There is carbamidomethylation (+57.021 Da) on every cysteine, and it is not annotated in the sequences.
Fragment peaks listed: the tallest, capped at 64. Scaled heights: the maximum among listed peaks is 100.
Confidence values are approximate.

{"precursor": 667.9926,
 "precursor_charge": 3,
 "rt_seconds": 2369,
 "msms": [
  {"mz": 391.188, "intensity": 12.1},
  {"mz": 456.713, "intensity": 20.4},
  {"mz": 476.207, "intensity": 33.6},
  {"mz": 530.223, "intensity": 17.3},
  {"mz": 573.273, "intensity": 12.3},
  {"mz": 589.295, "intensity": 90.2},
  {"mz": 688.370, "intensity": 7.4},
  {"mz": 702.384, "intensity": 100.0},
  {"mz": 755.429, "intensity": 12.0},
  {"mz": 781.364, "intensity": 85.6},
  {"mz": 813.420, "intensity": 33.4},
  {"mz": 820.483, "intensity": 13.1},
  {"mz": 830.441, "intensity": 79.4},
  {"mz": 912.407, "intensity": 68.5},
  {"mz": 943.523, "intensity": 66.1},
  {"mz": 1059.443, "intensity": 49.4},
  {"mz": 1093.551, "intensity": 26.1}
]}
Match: AHPDVFNMM(ox)LQILEDGR, 90%
PTMs: oxidation on M9 | Chemical formula: C86H136N24O27S2 | Precursor mass error: +5.6 ppm | Residues whose order the peaks leave open: A1-N7, E14-R17
Marked peaks: 391.188 = b7(2+) | 456.713 = b8(2+) | 476.207 = y4 | 530.223 = b9(2+) | 573.273 = internal-PDVFN | 589.295 = y5 | 702.384 = y6 | 781.364 = b7 | 813.420 = y7-NH3 | 830.441 = y7 | 912.407 = b8 | 943.523 = y8 | 1059.443 = b9

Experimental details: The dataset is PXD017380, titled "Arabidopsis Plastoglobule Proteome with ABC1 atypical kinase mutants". Sampled organism(s): Arabidopsis thaliana. Sample details: strain: Col-0; time: 2.5 weeks growth; medium: soil, 16 hour photoperiod. Digested with trypsin. What were the spectra measured on? Q Exactive.